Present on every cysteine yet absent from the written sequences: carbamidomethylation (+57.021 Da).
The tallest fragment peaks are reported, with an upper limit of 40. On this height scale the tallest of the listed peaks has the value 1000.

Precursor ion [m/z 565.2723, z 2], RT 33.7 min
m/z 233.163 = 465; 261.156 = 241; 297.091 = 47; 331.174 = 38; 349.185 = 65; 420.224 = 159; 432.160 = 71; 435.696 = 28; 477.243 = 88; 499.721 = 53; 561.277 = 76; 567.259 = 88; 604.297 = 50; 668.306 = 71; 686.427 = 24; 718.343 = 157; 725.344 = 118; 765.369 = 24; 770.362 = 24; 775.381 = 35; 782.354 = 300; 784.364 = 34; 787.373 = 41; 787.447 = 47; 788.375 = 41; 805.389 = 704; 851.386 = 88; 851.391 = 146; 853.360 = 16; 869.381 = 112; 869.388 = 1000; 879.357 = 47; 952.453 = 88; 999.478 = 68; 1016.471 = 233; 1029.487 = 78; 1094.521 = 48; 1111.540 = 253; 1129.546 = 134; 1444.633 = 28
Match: LFSGGTM(ox)ASSR
How sure: almost certain, 99%
Competing matches: none found
Monoisotopic mass: 1128.5234 Da | From protein: Mitochondrial dicarboxylate carrier (XELAEV_18043757mg, A0A974H351) | Observed mass: 1128.530 Da | Order taken from the database: S9-R11
Peaks accounted for: 233.163 -> a2, 261.156 -> b2, 331.174 -> y3-H2O, 349.185 -> y3, 420.224 -> y4, 499.721 -> y10-H2O++, 567.259 -> y5, 668.306 -> y6, 782.354 -> y8, 805.389 -> y9-CH4SO, 851.386 -> y9-H2O, 869.381 -> y9, 952.453 -> y10-CH4SO, 1016.471 -> y10

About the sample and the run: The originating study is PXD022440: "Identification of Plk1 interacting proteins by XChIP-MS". The sample analysed here came from Xenopus laevis. The study asks which chromatin-bound and nuclear proteins interact with Polo-like kinase 1 during unperturbed DNA replication in Xenopus egg extracts. Sperm nuclei replicated in extract for 15 or 60 minutes were cross-linked, their chromatin was sheared, and it was immunoprecipitated with anti-Plk1 or pre-immune control serum before shotgun proteomics. Sample conditions: material: chromatin immunoprecipitate from sperm nuclei replicated in egg extract; extract: formaldehyde cross-linked chromatin immunoprecipitation, in-gel tryptic digest. Digest: trypsin. Mass spectrometer used: TripleTOF 4600.